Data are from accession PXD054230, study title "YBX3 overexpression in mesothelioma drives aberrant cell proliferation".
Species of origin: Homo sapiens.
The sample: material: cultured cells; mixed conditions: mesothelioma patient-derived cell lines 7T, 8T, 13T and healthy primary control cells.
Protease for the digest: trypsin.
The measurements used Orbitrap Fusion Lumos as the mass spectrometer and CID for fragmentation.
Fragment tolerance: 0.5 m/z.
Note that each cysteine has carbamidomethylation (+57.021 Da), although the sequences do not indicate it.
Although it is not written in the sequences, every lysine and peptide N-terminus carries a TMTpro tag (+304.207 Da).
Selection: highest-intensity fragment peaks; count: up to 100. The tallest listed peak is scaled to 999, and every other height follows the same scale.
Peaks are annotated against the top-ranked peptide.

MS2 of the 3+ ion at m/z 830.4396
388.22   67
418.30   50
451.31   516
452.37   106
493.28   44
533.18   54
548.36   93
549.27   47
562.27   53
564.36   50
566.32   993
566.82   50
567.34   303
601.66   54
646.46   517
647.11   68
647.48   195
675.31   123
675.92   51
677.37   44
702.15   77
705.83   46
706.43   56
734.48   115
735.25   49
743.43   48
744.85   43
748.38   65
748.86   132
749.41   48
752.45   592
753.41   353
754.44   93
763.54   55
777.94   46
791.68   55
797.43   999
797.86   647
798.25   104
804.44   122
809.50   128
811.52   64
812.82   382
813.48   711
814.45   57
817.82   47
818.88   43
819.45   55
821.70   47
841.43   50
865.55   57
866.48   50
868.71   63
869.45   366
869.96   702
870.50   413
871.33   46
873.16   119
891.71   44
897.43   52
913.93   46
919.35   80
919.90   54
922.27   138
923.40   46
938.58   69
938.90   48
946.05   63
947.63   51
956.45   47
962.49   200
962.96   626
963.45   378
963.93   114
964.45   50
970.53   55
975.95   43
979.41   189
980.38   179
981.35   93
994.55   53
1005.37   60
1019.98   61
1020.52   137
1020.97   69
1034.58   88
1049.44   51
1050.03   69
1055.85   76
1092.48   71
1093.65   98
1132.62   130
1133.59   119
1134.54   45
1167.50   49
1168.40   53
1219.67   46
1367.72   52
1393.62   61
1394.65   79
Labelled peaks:
y1+ +K 451.31
y2+ +D 566.32
y3+ +W 752.45
y4+ +L 865.55
y5+ +E 994.55
y12++ 922.27
y13++ +L 979.41
b1+ +L 418.30
b3+ +DL 646.46
b4+ +P 743.43
b7+ +PYE 1132.62
b7++ 566.82
b8+ +S 1219.67
b10++ +FE 748.86
b11++ +E 812.82
b12++ +L 869.45
b13++ +W 962.96
b14++ +D 1019.98
y2-H2O+ 548.36
y3-H2O+ 734.48
b9-H2O++ or b9-NH3++ 675.31
y1+ 13C 452.37
y3+ 13C 753.41
Proposed peptide: LDLPPYESFEELWDK
Certainty: almost certain, 99%
Molecular formula: C105[13C]14H175N19[15N]4O34
Error: -2.1 ppm
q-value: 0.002
Protein: E3 ubiquitin-protein ligase NEDD4 (NEDD4, P46934)
Protein's organism: Homo sapiens
Order not shown by the fragments: P5-E7, F9-E10